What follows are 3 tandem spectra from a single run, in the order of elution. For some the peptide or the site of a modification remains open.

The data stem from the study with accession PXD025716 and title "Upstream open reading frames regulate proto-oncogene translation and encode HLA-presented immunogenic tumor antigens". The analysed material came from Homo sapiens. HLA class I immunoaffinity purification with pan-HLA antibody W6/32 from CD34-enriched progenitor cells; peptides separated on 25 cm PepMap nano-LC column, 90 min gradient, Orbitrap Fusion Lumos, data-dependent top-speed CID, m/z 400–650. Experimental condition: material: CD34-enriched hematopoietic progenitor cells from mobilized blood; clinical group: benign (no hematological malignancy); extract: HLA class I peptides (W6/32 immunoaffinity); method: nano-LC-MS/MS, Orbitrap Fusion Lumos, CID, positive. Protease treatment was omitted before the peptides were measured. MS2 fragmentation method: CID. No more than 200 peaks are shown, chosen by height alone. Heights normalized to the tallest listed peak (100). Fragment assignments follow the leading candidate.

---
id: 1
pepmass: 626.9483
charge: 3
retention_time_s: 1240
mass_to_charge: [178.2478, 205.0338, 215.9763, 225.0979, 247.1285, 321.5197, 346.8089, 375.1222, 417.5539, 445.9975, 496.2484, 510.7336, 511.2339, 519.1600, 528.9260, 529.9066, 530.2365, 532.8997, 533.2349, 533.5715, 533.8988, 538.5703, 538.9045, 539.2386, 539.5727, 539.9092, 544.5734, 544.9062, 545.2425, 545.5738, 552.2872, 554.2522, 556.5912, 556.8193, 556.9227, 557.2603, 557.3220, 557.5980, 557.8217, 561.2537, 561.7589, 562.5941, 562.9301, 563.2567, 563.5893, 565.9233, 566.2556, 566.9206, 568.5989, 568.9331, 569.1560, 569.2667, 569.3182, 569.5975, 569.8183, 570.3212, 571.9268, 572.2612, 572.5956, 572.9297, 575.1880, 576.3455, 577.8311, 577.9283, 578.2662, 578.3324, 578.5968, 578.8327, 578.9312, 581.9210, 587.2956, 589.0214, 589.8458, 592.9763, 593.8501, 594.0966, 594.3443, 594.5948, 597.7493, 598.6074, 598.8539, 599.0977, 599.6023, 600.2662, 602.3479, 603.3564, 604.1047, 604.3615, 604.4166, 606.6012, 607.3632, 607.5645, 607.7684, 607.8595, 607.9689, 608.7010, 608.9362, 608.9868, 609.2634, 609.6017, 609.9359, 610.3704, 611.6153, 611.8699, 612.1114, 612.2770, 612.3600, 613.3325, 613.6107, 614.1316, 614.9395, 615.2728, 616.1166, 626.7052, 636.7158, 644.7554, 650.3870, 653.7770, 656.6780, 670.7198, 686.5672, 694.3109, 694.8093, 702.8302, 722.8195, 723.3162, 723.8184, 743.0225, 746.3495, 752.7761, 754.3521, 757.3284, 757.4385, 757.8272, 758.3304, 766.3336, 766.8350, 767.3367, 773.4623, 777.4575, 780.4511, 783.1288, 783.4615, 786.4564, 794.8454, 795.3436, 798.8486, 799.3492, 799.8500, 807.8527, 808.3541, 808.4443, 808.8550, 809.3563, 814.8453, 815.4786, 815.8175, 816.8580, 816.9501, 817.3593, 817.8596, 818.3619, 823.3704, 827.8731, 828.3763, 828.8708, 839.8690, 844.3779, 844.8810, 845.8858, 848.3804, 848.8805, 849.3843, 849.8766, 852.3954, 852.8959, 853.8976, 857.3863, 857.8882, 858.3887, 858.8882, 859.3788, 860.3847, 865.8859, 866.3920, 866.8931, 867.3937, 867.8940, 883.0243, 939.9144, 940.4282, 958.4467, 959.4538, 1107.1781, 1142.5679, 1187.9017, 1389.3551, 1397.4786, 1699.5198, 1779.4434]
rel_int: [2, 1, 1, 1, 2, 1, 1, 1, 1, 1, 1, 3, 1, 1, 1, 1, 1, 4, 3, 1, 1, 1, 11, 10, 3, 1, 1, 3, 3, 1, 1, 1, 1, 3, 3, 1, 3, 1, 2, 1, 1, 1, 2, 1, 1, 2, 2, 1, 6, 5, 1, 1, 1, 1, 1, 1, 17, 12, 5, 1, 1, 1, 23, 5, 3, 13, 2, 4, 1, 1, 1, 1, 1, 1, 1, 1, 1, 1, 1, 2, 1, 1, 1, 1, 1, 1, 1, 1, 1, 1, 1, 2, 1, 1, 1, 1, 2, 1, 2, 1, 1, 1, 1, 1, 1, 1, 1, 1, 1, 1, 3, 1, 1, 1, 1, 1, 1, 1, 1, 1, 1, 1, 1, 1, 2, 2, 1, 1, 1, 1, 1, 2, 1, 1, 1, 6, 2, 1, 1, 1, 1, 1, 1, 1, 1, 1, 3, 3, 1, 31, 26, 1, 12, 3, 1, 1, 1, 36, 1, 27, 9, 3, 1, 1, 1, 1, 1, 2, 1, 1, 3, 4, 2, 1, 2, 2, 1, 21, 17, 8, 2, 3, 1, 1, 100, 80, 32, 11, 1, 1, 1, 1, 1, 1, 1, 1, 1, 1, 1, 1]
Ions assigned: 866.3920 (b16²⁺), 866.8931 (b16²⁺ iso1), 816.8580 (b15²⁺), 867.3937 (b16²⁺ iso2), 807.8527 (b15-H2O²⁺), 817.3593 (b15²⁺ iso1), 808.3541 (b15-H2O²⁺ iso1), 857.3863 (b16-H2O²⁺), 857.8882 (b16-H2O²⁺ iso1), 808.8550 (b15-H2O²⁺ iso2), 867.8940 (b16²⁺ iso3), 817.8596 (b15²⁺ iso2), 858.3887 (b16-H2O²⁺ iso2), 766.3336 (b14²⁺), 809.3563 (b15-H2O²⁺ iso3), 818.3619 (b15²⁺ iso3), 510.7336 (b9²⁺), 859.3788 (y8), 247.1285 (y2), 858.8882 (b16-H2O²⁺ iso3), 766.8350 (b14²⁺ iso1), 723.3162 (b13²⁺ iso1), 722.8195 (b13²⁺), 757.3284 (b14-H2O²⁺), 767.3367 (b14²⁺ iso2), 827.8731 (y15²⁺), 511.2339 (b9²⁺ iso1), 958.4467 (y9), 758.3304 (b14-H2O²⁺ iso2), 757.8272 (b14-H2O²⁺ iso1), 561.2537 (b10²⁺), 860.3847 (y8 iso1), 694.8093 (b12²⁺ iso1), 225.0979 (b2), 694.3109 (b12²⁺), 959.4538 (y9 iso1), 828.3763 (y15²⁺ iso1), 828.8708 (y15²⁺ iso2), 939.9144 (prec²⁺), 561.7589 (b10²⁺ iso1), 723.8184 (b13²⁺ iso2)
Proposed sequence: SHKSYSCQVTHEGSTVE, probability 0.90
Modifications: none
Calculated monoisotopic mass: 1877.8214 Da
Share of listed intensity explained: 64%
Protein: Immunoglobulin lambda constant 3 (IGLC3, P0DOY3)
Organism: Homo sapiens
Residues the ladder does not order: S1-H2, K3-Q8, H11-E12

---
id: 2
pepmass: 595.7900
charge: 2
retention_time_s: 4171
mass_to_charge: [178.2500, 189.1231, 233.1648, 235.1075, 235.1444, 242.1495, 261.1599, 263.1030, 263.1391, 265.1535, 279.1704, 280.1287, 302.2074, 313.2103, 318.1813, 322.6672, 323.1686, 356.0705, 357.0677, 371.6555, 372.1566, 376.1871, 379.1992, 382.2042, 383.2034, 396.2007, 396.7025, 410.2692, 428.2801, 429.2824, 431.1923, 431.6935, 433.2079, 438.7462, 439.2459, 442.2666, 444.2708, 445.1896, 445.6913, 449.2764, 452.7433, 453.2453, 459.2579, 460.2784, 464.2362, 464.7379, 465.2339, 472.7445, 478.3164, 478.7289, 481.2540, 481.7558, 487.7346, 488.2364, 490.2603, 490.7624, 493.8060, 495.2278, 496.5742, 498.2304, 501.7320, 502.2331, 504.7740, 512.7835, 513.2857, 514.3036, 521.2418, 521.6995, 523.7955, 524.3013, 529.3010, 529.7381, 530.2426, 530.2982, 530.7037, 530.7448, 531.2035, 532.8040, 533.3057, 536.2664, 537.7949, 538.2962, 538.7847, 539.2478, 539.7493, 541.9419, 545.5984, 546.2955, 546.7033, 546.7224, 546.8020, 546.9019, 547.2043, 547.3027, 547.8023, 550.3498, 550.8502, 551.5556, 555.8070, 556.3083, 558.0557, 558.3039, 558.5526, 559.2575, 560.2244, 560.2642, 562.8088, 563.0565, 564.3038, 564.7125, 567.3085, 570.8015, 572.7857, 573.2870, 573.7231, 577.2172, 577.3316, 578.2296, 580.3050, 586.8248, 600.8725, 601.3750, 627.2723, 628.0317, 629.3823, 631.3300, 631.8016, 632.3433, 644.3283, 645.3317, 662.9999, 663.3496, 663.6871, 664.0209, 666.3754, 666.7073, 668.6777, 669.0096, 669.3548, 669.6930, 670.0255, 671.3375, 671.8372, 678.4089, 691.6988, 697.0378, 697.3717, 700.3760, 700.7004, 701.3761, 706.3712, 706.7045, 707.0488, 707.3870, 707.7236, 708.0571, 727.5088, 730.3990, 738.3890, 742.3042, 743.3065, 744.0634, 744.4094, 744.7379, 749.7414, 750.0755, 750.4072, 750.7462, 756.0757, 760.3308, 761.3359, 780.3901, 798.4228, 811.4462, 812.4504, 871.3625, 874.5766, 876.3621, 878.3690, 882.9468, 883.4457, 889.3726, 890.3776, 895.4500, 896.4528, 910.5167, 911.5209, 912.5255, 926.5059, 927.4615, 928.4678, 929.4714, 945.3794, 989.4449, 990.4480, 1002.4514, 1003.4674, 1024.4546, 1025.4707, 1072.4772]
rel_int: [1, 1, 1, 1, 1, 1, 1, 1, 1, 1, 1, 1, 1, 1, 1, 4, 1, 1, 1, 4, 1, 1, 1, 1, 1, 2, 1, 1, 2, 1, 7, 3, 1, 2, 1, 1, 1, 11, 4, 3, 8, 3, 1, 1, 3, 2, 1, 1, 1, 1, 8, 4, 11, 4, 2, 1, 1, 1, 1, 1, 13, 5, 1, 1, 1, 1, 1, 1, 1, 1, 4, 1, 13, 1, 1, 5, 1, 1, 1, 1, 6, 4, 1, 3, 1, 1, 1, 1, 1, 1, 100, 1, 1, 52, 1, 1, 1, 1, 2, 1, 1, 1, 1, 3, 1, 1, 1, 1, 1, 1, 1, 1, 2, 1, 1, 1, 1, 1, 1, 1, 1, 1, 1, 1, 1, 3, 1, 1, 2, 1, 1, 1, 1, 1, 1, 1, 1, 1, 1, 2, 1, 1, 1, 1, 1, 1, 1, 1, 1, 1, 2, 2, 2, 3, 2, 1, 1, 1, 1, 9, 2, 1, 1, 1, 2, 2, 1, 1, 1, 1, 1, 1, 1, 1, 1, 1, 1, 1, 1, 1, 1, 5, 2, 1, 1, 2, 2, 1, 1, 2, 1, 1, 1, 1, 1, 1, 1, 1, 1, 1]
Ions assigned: 742.3042 (b6), 889.3726 (b7), 449.2764 (y4), 743.3065 (b6 iso1), 890.3776 (b7 iso1), 750.4072 (y7), 1002.4514 (b8), 302.2074 (y3), 895.4500 (y8-H2O), 871.3625 (b7-H2O), 189.1231 (y2), 896.4528 (y8-H2O iso1)
Proposed sequence: NYYVDSFLLG, probability 0.75

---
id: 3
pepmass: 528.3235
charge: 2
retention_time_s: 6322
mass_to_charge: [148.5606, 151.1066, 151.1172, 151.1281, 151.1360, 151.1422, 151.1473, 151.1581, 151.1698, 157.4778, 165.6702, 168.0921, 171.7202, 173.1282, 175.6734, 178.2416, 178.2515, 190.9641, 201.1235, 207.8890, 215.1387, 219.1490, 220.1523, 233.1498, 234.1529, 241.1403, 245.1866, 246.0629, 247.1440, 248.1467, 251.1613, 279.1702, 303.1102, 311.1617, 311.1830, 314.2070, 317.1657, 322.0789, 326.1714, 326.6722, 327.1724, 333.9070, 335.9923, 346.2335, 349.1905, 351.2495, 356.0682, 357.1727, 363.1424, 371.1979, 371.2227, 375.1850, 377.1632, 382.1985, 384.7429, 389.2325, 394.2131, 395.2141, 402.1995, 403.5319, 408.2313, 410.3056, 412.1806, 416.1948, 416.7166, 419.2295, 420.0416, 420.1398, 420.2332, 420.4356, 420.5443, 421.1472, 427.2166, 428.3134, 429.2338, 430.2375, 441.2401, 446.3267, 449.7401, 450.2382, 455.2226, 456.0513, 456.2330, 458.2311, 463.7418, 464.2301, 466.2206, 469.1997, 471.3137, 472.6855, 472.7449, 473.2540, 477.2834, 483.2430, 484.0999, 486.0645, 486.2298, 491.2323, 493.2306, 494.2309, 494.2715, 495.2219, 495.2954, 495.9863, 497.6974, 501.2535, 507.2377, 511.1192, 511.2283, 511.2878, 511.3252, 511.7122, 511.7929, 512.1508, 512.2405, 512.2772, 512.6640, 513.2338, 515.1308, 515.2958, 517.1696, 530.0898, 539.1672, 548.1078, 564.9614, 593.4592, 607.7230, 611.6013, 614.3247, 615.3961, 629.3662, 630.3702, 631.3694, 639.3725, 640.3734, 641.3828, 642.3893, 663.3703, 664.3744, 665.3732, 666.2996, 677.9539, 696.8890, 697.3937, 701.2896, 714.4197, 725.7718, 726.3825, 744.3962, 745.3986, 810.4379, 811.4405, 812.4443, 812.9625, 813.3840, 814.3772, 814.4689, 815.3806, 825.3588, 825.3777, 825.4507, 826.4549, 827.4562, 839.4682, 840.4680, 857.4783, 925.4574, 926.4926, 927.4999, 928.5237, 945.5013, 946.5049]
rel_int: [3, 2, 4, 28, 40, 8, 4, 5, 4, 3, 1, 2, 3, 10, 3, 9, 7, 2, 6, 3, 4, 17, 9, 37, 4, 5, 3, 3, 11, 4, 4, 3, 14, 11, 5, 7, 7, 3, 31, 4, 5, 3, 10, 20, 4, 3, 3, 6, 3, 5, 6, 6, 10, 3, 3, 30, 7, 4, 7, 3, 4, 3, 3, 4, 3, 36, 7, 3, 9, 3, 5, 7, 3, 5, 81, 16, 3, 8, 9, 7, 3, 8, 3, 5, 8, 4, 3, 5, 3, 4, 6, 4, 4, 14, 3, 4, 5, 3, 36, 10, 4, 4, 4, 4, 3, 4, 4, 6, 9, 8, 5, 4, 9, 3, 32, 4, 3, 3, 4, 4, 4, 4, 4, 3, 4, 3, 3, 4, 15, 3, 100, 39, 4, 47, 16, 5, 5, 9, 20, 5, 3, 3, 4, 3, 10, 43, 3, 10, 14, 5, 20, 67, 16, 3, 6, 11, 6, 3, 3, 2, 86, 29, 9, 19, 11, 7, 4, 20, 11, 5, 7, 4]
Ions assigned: no assignments
Proposed sequence: unknown
A peptide near this m/z would explain some peaks: SLLDPLWTL (2+), giving 201.1235 (b2), 233.1498 (y2), 314.2070 (b3), 419.2295 (y3), 429.2338 (b4), 629.3662 (y5), 639.3725 (b6), 744.3962 (y6), 825.4507 (b7), 857.4783 (y7), 926.4926 (b8)